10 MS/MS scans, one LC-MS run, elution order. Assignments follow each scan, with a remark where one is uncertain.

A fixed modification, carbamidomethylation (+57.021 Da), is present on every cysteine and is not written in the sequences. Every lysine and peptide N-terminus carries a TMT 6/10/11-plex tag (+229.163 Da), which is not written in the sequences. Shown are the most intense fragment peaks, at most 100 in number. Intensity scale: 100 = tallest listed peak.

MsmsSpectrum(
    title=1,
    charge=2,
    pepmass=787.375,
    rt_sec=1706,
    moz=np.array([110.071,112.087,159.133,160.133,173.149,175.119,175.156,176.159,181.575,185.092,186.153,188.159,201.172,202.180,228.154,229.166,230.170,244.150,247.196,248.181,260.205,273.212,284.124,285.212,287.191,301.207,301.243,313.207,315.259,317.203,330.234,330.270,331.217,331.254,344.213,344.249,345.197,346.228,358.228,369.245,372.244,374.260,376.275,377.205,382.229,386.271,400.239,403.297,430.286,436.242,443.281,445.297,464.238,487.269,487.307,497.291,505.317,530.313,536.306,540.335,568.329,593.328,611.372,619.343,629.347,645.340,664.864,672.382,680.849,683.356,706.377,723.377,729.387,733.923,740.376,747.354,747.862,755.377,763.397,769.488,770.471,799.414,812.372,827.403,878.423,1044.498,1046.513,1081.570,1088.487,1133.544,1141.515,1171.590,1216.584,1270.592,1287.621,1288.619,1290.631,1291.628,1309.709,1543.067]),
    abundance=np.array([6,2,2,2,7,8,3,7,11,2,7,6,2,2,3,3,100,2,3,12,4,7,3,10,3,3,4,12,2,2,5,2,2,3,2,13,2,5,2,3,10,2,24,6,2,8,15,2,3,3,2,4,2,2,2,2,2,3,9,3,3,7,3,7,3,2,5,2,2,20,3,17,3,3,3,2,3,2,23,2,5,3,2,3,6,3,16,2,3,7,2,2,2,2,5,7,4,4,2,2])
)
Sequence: M[Oxidation]SPADGSM[Oxidation]CK
Match probability: 90%
Modifications: oxidation on M1 and oxidation on M8; Bond coverage: 5 of 9; Protein's organism: Mus musculus
Marked peaks:
* 376.28 = y1+
* 536.31 = y2+
* 827.40 = y5+
* 377.21 = b1+
* 464.24 = b2+
* 747.35 = b5+
* 619.34 = y3-CH4SO+
* 706.38 = y4-CH4SO+
* 763.40 = y5-CH4SO+
* 878.42 = y6-CH4SO+
* 1046.51 = y8-CH4SO+
* 1133.54 = y9-CH4SO+
* 400.24 = b2-CH4SO+
* 497.29 = b3-CH4SO+
* 568.33 = b4-CH4SO+
* 683.36 = b5-CH4SO+
* 740.38 = b6-CH4SO+
* 436.24 = a2+
* 755.38 = precursor-CH4SO++
* 230.17 = tag ion

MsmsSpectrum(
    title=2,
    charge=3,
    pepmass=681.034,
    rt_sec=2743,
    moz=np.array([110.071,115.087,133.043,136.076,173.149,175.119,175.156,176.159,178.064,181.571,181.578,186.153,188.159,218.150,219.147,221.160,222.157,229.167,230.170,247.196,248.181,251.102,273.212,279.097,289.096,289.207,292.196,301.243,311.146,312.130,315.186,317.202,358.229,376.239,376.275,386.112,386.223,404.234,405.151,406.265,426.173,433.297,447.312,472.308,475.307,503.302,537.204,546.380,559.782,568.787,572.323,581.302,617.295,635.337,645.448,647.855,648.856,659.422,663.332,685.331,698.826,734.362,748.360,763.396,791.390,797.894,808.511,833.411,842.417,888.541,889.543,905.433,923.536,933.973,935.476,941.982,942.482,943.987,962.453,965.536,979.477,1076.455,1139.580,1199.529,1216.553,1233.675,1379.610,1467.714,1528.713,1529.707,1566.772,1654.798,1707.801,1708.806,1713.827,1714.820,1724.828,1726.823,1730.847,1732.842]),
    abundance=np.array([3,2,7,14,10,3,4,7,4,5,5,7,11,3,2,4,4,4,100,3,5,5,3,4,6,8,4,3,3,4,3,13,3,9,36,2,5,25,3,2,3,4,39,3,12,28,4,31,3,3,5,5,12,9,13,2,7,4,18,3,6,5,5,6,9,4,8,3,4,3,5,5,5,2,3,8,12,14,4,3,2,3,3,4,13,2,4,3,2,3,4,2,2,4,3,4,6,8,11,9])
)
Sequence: SSVCQNGRDYVVAK
Match probability: 99%
Modifications: only the fixed ones; Bond coverage: 13 of 13; Protein's organism: Mus musculus
Marked peaks:
* 376.28 = y1+
* 447.31 = y2+
* 546.38 = y3+
* 645.45 = y4+
* 808.51 = y5+
* 923.54 = y6+
* 317.20 = b1+
* 404.23 = b2+
* 503.30 = b3+
* 663.33 = b4+
* 791.39 = b5+
* 905.43 = b6+
* 962.45 = b7+
* 559.78 = b8++
* 617.30 = b9++
* 698.83 = b10++
* 748.36 = b11++
* 797.89 = b12++
* 833.41 = b13++
* 1233.68 = y9-NH3+
* 386.22 = b2-H2O+
* 1216.55 = b9-NH3+
* 1379.61 = b10-NH3+
* 289.21 = a1+
* 376.24 = a2+
* 475.31 = a3+
* 635.34 = a4+
* 763.40 = a5+
* 251.10 = internal DY-CO
* 279.10 = internal DY
* 289.10 = internal CQ
* 133.04 = imm(C(cam))
* 136.08 = imm(Y)
* 230.17 = tag ion

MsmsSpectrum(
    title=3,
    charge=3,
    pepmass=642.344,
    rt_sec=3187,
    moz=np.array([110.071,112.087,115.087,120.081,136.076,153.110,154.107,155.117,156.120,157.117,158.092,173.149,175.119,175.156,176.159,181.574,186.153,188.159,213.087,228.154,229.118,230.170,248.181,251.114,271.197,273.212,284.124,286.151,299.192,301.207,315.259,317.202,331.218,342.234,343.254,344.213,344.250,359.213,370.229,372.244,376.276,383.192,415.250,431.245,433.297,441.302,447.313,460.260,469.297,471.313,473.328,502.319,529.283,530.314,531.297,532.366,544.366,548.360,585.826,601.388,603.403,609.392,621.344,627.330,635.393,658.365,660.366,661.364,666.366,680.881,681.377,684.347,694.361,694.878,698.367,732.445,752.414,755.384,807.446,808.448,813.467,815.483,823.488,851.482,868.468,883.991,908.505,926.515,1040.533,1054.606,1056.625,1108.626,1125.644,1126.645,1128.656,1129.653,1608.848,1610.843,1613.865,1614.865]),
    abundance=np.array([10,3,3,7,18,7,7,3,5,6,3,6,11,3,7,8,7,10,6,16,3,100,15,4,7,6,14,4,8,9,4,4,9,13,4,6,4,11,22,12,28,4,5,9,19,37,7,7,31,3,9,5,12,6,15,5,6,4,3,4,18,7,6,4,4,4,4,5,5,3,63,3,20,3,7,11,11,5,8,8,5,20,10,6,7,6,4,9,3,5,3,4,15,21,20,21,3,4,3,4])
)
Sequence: SNVQRQDIAFAYQR
Match probability: 90%
Modifications: only the fixed ones; Bond coverage: 8 of 13; Protein's organism: Mus musculus
Marked peaks:
* 175.12 = y1+
* 684.35 = y5+
* 755.38 = y6+
* 868.47 = y7+
* 698.37 = y11++
* 317.20 = b1+
* 431.25 = b2+
* 530.31 = b3+
* 529.28 = b7++
* 585.83 = b8++
* 621.34 = b9++
* 694.88 = b10++
* 158.09 = y1-NH3+
* 286.15 = y2-NH3+
* 1040.53 = b7-NH3+
* 502.32 = a3+
* 112.09 = imm(R-NH3)
* 120.08 = imm(F)
* 136.08 = imm(Y)
* 230.17 = tag ion
Apparently also in the isolation window: ETAYIVERPSTAK (3+, m/z 641.70): y1+ 376.28, y2+ 447.31, b2+ 460.26, b3+ 531.30, y3+ 548.36, y4+ 635.39, b4+ 694.36, y5+ 732.45, b5+ 807.45

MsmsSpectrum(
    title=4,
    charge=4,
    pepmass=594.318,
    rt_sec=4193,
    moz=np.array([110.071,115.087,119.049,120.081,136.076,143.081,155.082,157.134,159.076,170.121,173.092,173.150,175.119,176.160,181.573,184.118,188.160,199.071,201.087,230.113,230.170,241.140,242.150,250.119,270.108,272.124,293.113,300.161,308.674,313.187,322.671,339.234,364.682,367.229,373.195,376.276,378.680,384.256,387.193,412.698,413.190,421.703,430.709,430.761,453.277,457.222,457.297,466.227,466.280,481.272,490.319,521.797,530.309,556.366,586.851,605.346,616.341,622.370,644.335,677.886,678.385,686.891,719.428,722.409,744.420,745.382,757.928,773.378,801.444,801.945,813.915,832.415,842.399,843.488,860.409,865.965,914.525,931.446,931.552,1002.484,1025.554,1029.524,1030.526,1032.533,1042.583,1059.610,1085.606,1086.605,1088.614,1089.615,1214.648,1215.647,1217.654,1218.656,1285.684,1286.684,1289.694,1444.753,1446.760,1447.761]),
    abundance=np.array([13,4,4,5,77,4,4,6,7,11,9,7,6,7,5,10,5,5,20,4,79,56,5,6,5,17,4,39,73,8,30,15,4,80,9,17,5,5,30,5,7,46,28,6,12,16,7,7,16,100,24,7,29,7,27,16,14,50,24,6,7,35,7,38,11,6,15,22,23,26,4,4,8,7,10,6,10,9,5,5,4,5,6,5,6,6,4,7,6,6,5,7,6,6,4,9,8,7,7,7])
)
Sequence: HNYESAAEAIQAVRDNK
Match probability: 99%
Modifications: only the fixed ones; Bond coverage: 15 of 16; Protein's organism: Mus musculus
Marked peaks:
* 376.28 = y1+
* 490.32 = y2+
* 605.35 = y3+
* 430.76 = y5++
* 931.55 = y6+
* 466.28 = y6++
* 1059.61 = y7+
* 530.31 = y7++
* 586.85 = y8++
* 622.37 = y9++
* 686.89 = y10++
* 722.41 = y11++
* 757.93 = y12++
* 801.44 = y13++
* 865.97 = y14++
* 367.23 = b1+
* 184.12 = b1++
* 481.27 = b2+
* 241.14 = b2++
* 644.34 = b3+
* 322.67 = b3++
* 773.38 = b4+
* 387.19 = b4++
* 860.41 = b5+
* 430.71 = b5++
* 931.45 = b6+
* 466.23 = b6++
* 1002.48 = b7+
* 744.42 = y4-NH3+
* 843.49 = y5-NH3+
* 914.53 = y6-NH3+
* 1042.58 = y7-NH3+
* 521.80 = y7-NH3++
* 677.89 = y10-H2O++
* 378.68 = b4-NH3++
* 842.40 = b5-H2O+
* 421.70 = b5-H2O++
* 457.22 = b6-H2O++
* 339.23 = a1+
* 453.28 = a2+
* 616.34 = a3+
* 745.38 = a4+
* 832.42 = a5+
* 115.09 = internal AA-CO
* 143.08 = internal AA
* 159.08 = internal SA
* 173.09 = internal AE-CO
* 201.09 = internal AE
* 230.11 = internal SAA
* 242.15 = internal IQ
* 272.12 = internal AAE
* 293.11 = internal YE
* 313.19 = internal AIQ
* 110.07 = imm(H)
* 136.08 = imm(Y)
* 230.17 = tag ion
* 678.39 = y10-H2O++ isotope
* 801.95 = y13++ isotope

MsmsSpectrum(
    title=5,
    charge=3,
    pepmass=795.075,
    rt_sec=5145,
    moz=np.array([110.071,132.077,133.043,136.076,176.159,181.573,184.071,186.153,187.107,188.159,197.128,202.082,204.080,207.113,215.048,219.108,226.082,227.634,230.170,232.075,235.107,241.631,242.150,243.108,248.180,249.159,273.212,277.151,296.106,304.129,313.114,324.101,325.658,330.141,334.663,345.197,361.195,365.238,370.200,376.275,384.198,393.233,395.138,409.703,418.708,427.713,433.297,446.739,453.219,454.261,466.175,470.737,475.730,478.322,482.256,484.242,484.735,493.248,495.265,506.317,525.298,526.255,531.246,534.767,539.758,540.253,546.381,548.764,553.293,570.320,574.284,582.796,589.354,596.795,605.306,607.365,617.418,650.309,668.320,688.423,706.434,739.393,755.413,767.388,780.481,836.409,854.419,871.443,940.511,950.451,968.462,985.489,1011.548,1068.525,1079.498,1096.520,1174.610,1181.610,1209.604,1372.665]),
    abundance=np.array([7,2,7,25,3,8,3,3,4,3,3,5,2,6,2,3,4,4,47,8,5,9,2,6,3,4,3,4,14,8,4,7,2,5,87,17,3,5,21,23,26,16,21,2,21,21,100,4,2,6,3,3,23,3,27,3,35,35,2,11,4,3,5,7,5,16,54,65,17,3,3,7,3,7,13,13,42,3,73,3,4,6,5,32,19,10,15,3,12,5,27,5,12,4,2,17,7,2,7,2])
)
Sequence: DHADVSNQLYACYAIGK
Match probability: 99%
Modifications: only the fixed ones; Bond coverage: 16 of 16; Protein's organism: Mus musculus
Marked peaks:
* 376.28 = y1+
* 433.30 = y2+
* 546.38 = y3+
* 617.42 = y4+
* 780.48 = y5+
* 940.51 = y6+
* 1011.55 = y7+
* 1174.61 = y8+
* 345.20 = b1+
* 482.26 = b2+
* 241.63 = b2++
* 553.29 = b3+
* 277.15 = b3++
* 668.32 = b4+
* 334.66 = b4++
* 767.39 = b5+
* 384.20 = b5++
* 854.42 = b6+
* 427.71 = b6++
* 968.46 = b7+
* 484.74 = b7++
* 1096.52 = b8+
* 548.76 = b8++
* 1209.60 = b9+
* 605.31 = b9++
* 1372.67 = b10+
* 650.31 = b4-H2O+
* 325.66 = b4-H2O++
* 836.41 = b6-H2O+
* 418.71 = b6-H2O++
* 950.45 = b7-H2O+
* 475.73 = b7-H2O++
* 1079.50 = b8-NH3+
* 539.76 = b8-H2O++
* 540.25 = b8-NH3++
* 596.80 = b9-NH3++
* 454.26 = a2+
* 525.30 = a3+
* 739.39 = a5+
* 1068.53 = a8+
* 1181.61 = a9+
* 184.07 = internal SN-H2O
* 187.11 = internal VS
* 202.08 = internal SN
* 204.08 = internal AC-CO
* 207.11 = internal YA-CO
* 232.08 = internal AC
* 235.11 = internal YA
* 242.15 = internal QL
* 243.11 = internal NQ
* 296.11 = internal CY-CO
* 324.10 = internal CY
* 330.14 = internal SNQ
* 395.14 = internal YAC
* 466.18 = internal ACYA
* 110.07 = imm(H)
* 133.04 = imm(C(cam))
* 136.08 = imm(Y)
* 230.17 = tag ion

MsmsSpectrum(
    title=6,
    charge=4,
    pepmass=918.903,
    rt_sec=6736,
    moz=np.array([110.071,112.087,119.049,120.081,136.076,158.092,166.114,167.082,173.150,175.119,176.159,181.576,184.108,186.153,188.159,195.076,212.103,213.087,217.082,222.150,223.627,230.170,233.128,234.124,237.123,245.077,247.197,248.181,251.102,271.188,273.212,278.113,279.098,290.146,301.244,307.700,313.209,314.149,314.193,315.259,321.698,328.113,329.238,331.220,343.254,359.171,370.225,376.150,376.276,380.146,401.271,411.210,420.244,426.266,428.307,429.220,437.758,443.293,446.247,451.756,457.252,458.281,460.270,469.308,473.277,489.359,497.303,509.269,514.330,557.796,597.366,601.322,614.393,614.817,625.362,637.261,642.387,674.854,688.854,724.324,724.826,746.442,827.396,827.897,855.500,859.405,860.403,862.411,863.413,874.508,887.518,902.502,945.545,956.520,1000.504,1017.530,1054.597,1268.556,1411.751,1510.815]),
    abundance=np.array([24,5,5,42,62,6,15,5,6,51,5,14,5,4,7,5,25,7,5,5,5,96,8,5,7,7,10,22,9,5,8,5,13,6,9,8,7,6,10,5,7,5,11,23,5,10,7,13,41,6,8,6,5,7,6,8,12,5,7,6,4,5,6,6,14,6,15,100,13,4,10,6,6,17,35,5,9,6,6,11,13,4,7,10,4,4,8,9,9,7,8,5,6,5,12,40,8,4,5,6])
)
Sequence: GRAQPYDPNFYDETYDYGGFTMM[Oxidation]FDDRR
Match probability: 45%
Not ruled out: GRAQPYDPNFYDETYDYGGFTM[Oxidation]MFDDRR (45%)
Protein's organism: Mus musculus
Marked peaks (top candidate):
* 175.12 = y1+
* 331.22 = y2+
* 166.11 = y2++
* 446.25 = y3+
* 223.63 = y3++
* 443.29 = b2+
* 222.15 = b2++
* 514.33 = b3+
* 642.39 = b4+
* 321.70 = b4++
* 370.23 = b5++
* 902.50 = b6+
* 451.76 = b6++
* 1017.53 = b7+
* 509.27 = b7++
* 557.80 = b8++
* 614.82 = b9++
* 827.40 = b12++
* 158.09 = y1-NH3+
* 313.21 = y2-H2O+
* 314.19 = y2-NH3+
* 429.22 = y3-NH3+
* 426.27 = b2-NH3+
* 497.30 = b3-NH3+
* 625.36 = b4-NH3+
* 1000.50 = b7-NH3+
* 614.39 = a4+
* 874.51 = a6+
* 184.11 = internal PN-CO
* 212.10 = internal PN
* 213.09 = internal DP
* 217.08 = internal DE-CO
* 245.08 = internal DE
* 251.10 = internal YD-CO
* 278.11 = internal YGG
* 279.10 = internal YD
* 359.17 = internal PNF
* 376.15 = internal PYD
* 380.15 = internal TYD
* 637.26 = internal PNFYD
* 112.09 = imm(R-NH3)
* 120.08 = imm(F)
* 136.08 = imm(Y)
* 230.17 = tag ion
* 827.90 = b12++ isotope

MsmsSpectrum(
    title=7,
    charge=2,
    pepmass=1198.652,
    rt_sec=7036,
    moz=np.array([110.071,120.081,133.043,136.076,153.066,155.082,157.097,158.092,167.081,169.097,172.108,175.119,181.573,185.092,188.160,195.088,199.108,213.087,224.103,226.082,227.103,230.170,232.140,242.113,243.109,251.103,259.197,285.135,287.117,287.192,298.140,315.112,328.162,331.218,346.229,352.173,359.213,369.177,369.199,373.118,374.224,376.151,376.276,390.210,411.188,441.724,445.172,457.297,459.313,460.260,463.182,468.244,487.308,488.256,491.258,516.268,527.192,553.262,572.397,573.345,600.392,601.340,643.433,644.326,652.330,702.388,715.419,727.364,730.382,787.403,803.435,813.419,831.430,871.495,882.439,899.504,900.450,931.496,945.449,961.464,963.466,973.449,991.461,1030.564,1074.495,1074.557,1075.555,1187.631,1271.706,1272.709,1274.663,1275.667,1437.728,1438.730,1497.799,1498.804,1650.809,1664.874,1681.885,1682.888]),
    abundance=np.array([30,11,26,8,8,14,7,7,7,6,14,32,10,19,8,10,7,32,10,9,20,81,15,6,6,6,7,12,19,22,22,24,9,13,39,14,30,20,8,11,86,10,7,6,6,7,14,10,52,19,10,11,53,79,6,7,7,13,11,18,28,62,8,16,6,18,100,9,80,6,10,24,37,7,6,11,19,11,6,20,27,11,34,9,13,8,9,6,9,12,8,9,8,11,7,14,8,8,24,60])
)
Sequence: GSILDPSPEAAVVGGNVLTSQR
Match probability: 99%
Modifications: only the fixed ones; Bond coverage: 12 of 21; Protein's organism: Mus musculus
Marked peaks:
* 175.12 = y1+
* 390.21 = y3+
* 491.26 = y4+
* 931.50 = y9+
* 1030.56 = y10+
* 1271.71 = y13+
* 1497.80 = y15+
* 1681.89 = y17+
* 287.19 = b1+
* 374.22 = b2+
* 487.31 = b3+
* 600.39 = b4+
* 715.42 = b5+
* 899.50 = b7+
* 158.09 = y1-NH3+
* 1664.87 = y17-NH3+
* 259.20 = a1+
* 346.23 = a2+
* 459.31 = a3+
* 572.40 = a4+
* 298.14 = internal PEA
* 328.16 = internal VGGN
* 369.18 = internal PEAA
* 411.19 = internal PSPE
* 468.24 = internal PEAAV
* 553.26 = internal PSPEAA
* 230.17 = tag ion
* 1272.71 = y13+ isotope
Apparently also in the isolation window: EELETCM[Oxidation]VNQSPGCPDYSILSFM[Oxidation]GAFHGR (3+, m/z 1198.54): y2+ 232.14, y3+ 369.20, b2+ 488.26, y4+ 516.27, b3+ 601.34, y6+ 644.33, b4+ 730.38, b5+ 831.43, b6+ 991.46

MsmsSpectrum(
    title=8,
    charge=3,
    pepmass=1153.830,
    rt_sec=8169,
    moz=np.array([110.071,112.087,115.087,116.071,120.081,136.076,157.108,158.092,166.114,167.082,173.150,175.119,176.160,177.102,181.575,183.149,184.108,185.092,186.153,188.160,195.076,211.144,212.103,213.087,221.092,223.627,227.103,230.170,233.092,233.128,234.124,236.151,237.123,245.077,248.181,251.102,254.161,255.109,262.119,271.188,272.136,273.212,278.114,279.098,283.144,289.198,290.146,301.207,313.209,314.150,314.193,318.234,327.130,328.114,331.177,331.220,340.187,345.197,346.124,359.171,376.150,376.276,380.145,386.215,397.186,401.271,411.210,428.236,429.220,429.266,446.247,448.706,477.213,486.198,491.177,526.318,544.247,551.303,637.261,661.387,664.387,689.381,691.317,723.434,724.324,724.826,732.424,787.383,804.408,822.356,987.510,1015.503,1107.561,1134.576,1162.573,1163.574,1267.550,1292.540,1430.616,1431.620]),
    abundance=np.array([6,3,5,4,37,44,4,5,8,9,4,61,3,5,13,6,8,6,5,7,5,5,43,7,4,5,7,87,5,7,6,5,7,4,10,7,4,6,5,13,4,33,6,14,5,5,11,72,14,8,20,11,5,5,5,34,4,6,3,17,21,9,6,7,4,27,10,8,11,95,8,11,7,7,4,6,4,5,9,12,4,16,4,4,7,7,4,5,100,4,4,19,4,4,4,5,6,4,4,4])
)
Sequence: AQPYDPNFYDETYDYGGFTM[Oxidation]MFDDRR
Match probability: 80%
Not ruled out: AQPYDPNFYDETYDYGGFTMM[Oxidation]FDDRR (10%)
Protein's organism: Mus musculus
Marked peaks (top candidate):
* 175.12 = y1+
* 331.22 = y2+
* 166.11 = y2++
* 446.25 = y3+
* 223.63 = y3++
* 301.21 = b1+
* 429.27 = b2+
* 526.32 = b3+
* 689.38 = b4+
* 804.41 = b5+
* 1015.50 = b7+
* 1162.57 = b8+
* 157.11 = y1-H2O+
* 158.09 = y1-NH3+
* 313.21 = y2-H2O+
* 314.19 = y2-NH3+
* 428.24 = y3-H2O+
* 429.22 = y3-NH3+
* 272.14 = y4-H2O++
* 691.32 = y5-NH3+
* 822.36 = y6-NH3+
* 787.38 = b5-NH3+
* 273.21 = a1+
* 401.27 = a2+
* 661.39 = a4+
* 987.51 = a7+
* 1134.58 = a8+
* 184.11 = internal PN-CO
* 185.09 = internal DP-CO
* 212.10 = internal PN
* 213.09 = internal DP
* 221.09 = internal YG
* 234.12 = internal NF-CO
* 245.08 = internal DE
* 251.10 = internal YD-CO
* 262.12 = internal NF
* 278.11 = internal YGG
* 279.10 = internal YD
* 327.13 = internal DPN
* 328.11 = internal DET-H2O
* 346.12 = internal DET
* 359.17 = internal PNF
* 376.15 = internal PYD
* 380.15 = internal TYD
* 637.26 = internal PNFYD
* 112.09 = imm(R-NH3)
* 120.08 = imm(F)
* 136.08 = imm(Y)
* 230.17 = tag ion
* 1163.57 = b8+ isotope

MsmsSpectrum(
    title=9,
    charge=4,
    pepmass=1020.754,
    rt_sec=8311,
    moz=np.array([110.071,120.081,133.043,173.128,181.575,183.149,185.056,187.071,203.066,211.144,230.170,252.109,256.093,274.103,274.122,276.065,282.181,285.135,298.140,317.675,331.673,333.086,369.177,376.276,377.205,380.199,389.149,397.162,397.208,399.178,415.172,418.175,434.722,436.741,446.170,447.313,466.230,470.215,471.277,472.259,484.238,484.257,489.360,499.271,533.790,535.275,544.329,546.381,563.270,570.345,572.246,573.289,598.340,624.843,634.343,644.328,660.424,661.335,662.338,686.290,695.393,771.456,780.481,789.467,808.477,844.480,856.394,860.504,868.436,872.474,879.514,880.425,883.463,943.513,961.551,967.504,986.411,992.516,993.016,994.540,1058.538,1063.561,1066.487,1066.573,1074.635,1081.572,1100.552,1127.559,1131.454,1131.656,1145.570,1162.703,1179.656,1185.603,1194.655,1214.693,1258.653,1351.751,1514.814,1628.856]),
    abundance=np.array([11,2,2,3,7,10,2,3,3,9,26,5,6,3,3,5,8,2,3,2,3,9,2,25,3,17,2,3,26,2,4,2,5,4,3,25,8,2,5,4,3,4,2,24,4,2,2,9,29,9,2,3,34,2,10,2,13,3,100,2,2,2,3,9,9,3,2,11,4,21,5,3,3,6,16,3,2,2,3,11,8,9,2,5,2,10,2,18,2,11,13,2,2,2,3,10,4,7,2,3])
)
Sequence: M[Oxidation]GEVPLADSILCDGLTDAFHNYHM[Oxidation]GITAENVAK
Match probability: 99%
Modifications: oxidation on M1 and oxidation on M24; Bond coverage: 17 of 32; Protein's organism: Mus musculus
Marked peaks:
* 376.28 = y1+
* 447.31 = y2+
* 546.38 = y3+
* 660.42 = y4+
* 789.47 = y5+
* 860.50 = y6+
* 961.55 = y7+
* 1074.64 = y8+
* 1131.66 = y9+
* 377.21 = b1+
* 563.27 = b3+
* 662.34 = b4+
* 872.47 = b6+
* 943.51 = b7+
* 1058.54 = b8+
* 1145.57 = b9+
* 1258.65 = b10+
* 771.46 = y5-H2O+
* 1214.69 = y10-CH4SO+
* 1351.75 = y11-CH4SO+
* 1514.81 = y12-CH4SO+
* 1628.86 = y13-CH4SO+
* 499.27 = b3-CH4SO+
* 598.34 = b4-CH4SO+
* 644.33 = b4-H2O+
* 695.39 = b5-CH4SO+
* 808.48 = b6-CH4SO+
* 879.51 = b7-CH4SO+
* 994.54 = b8-CH4SO+
* 1081.57 = b9-CH4SO+
* 1127.56 = b9-H2O+
* 1194.66 = b10-CH4SO+
* 535.28 = a3+
* 634.34 = a4+
* 844.48 = a6+
* 183.15 = internal PL-CO
* 185.06 = internal DS-H2O
* 187.07 = internal GE
* 203.07 = internal DS
* 211.14 = internal PL
* 252.11 = internal HN
* 256.09 = internal ADS-H2O
* 274.10 = internal ADS
* 274.12 = internal LC
* 276.07 = internal CD
* 282.18 = internal PLA
* 285.14 = internal FH
* 333.09 = internal CDG
* 389.15 = internal LCD
* 397.21 = internal PLAD
* 399.18 = internal FHN
* 415.17 = internal HNY
* 446.17 = internal LCDG
* 470.22 = internal AFHN
* 484.24 = internal PLADS
* 110.07 = imm(H)
* 120.08 = imm(F)
* 133.04 = imm(C(cam))
* 230.17 = tag ion

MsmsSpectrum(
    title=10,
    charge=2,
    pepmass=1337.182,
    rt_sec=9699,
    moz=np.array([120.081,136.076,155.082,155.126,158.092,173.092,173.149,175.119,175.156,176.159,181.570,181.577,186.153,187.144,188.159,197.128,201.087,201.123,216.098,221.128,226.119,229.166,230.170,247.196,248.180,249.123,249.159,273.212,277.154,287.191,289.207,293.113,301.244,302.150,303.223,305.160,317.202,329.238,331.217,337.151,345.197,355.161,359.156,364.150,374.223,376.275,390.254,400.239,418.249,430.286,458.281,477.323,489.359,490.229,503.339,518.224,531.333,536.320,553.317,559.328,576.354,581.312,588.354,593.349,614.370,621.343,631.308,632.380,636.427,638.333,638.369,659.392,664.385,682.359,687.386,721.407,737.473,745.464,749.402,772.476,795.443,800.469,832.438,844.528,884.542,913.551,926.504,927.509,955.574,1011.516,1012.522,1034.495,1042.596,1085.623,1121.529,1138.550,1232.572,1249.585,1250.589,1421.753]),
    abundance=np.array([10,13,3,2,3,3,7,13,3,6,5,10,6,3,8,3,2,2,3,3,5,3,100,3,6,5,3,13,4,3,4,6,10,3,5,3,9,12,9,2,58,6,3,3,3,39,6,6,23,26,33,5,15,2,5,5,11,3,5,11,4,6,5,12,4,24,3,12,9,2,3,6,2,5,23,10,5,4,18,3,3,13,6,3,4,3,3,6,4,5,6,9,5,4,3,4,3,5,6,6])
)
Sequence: DLYQM[Oxidation]SDSQLYEAFTFLK
Match probability: 99%
Modifications: oxidation on M5; Bond coverage: 10 of 17; Protein's organism: Mus musculus
Marked peaks:
* 376.28 = y1+
* 489.36 = y2+
* 636.43 = y3+
* 737.47 = y4+
* 884.54 = y5+
* 955.57 = y6+
* 345.20 = b1+
* 458.28 = b2+
* 621.34 = b3+
* 749.40 = b4+
* 832.44 = b5-CH4SO+
* 1034.50 = b7-CH4SO+
* 1121.53 = b8-CH4SO+
* 1249.59 = b9-CH4SO+
* 317.20 = a1+
* 430.29 = a2+
* 593.35 = a3+
* 721.41 = a4+
* 364.15 = internal YEA
* 120.08 = imm(F)
* 136.08 = imm(Y)
* 230.17 = tag ion
* 1250.59 = b9-CH4SO+ isotope

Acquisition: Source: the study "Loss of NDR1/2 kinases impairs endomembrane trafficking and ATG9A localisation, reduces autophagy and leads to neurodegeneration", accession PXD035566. The specimen is from Mus musculus. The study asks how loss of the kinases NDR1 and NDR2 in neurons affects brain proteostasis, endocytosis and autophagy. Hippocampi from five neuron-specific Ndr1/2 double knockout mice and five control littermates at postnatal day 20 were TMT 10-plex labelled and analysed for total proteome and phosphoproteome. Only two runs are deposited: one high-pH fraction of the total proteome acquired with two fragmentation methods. The sample: strain: C57BL/6J background; material: hippocampus; time: postnatal day 20; extract: total proteome (phospho-enrichment flow-through), high-pH reversed-phase fraction; tmt mix: 5 control and 5 Ndr1/2 double knockout hippocampi; fraction: high-pH fraction 4. Protein cleavage by trypsin. These are HCD spectra acquired on Orbitrap Eclipse.